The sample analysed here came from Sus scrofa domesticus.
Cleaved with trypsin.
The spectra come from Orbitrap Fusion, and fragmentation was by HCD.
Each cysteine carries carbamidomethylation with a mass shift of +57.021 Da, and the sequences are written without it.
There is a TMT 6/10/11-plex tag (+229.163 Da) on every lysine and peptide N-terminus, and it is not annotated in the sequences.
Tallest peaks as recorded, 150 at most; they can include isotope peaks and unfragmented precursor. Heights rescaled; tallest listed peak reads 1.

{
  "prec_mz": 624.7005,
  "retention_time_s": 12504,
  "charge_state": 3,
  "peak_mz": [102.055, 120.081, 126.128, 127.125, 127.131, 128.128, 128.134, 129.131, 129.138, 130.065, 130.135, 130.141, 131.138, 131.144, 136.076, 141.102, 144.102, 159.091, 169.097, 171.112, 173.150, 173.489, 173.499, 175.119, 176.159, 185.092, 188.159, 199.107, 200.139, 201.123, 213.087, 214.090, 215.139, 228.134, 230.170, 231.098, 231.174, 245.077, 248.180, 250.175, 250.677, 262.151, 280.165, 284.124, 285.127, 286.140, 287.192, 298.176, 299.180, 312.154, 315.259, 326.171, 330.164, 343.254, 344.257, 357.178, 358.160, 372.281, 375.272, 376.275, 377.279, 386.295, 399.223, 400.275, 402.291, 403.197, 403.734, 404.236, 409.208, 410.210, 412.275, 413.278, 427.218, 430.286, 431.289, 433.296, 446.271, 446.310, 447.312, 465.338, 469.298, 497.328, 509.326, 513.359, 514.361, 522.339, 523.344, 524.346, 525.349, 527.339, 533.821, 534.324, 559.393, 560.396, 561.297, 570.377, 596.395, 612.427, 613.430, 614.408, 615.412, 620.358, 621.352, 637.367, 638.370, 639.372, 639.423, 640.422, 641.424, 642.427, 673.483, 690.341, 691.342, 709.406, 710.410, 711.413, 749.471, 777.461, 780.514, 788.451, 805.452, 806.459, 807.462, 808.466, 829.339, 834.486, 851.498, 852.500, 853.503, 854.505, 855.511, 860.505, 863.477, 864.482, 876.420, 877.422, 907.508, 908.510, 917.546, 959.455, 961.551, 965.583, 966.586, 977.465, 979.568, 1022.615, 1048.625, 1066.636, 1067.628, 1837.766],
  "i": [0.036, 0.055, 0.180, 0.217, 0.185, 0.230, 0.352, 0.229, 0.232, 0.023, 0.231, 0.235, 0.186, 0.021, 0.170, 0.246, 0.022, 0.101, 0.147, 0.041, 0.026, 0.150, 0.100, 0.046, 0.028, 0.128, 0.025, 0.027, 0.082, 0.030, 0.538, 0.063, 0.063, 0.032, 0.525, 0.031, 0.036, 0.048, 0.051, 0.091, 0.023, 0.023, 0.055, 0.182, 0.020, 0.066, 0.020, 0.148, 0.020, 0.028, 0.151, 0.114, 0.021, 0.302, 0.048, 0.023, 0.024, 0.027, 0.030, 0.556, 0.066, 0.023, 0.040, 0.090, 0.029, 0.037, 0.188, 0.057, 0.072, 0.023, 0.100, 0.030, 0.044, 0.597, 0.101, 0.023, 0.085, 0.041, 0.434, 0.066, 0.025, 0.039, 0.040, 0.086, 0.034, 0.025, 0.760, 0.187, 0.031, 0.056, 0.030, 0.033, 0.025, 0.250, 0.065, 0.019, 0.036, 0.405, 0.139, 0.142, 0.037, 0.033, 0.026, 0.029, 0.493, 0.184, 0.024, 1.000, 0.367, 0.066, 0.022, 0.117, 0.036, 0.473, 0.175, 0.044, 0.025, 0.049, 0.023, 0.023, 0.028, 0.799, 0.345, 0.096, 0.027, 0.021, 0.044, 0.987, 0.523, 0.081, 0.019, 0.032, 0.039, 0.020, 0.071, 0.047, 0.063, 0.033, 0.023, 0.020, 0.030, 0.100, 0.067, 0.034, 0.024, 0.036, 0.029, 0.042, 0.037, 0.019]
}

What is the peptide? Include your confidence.
ISPLPDITPADFK
Certainty: confident

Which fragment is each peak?
y_1 = 376.275, y_2 = 523.344, y_3 = 638.370, y_4 = 709.406, y_5 = 806.459, y_5 2+ = 403.734, y_6 = 907.508, b_1 = 343.254, b_2 = 430.286, b_3 = 527.339, b_4 = 640.422, b_6 = 852.500, b_7 = 965.583, b_8 = 1066.636, y_3-H2O = 620.358, y_5-H2O = 788.451, b_2-H2O = 412.275, b_3-H2O = 509.326, b_6-H2O = 834.486, b_8-H2O = 1048.625, a_1 = 315.259, a_2 = 402.291, a_4 = 612.427, internal-PA-CO = 141.102, internal-PA = 169.097, internal-TP-CO = 171.112, internal-SP = 185.092, internal-TP = 199.107, internal-PD = 213.087, internal-IT = 215.139, internal-SPL-H2O = 280.165, internal-PAD = 284.124, internal-SPL = 298.176, internal-DIT-H2O = 312.154, internal-LPD = 326.171, internal-DIT = 330.164, internal-PDIT = 427.218, F immonium = 120.081, tag ion = 230.170, reporter ion = 126.128, reporter ion = 127.125, reporter ion = 127.131, reporter ion = 128.128, reporter ion = 128.134, reporter ion = 129.131, reporter ion = 129.138, reporter ion = 130.135, reporter ion = 130.141, reporter ion = 131.138, reporter ion = 131.144, internal-PD 13C = 214.090, tag ion 13C = 231.174, internal-PAD 13C = 285.127, internal-SPL 13C = 299.180, b_1 13C = 344.257, y_1 13C = 377.279, y_5 2+ 13C = 404.236, b_2-H2O 13C = 413.278, b_2 13C = 431.289, y_2 13C = 524.346, y_2 13C2 = 525.349, a_4 13C = 613.430, y_3 13C = 639.372, b_4 13C = 641.424, b_4 13C2 = 642.427, y_4 13C = 710.410, y_4 13C2 = 711.413, y_5 13C = 807.462, y_5 13C2 = 808.466, b_6 13C = 853.503, b_6 13C2 = 854.505, b_6 13C3 = 855.511, y_6 13C = 908.510, b_7 13C = 966.586

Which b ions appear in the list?
b1, b2, b3, b4, b6, b7 and b8.

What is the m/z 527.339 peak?
The signal at m/z 527.339 is annotated b_3: the first 3 residues (ISP), charge 1+.

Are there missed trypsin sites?
Zero missed sites.

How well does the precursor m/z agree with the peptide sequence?
Error in ppm: -0.7 (calculated m/z 624.7009).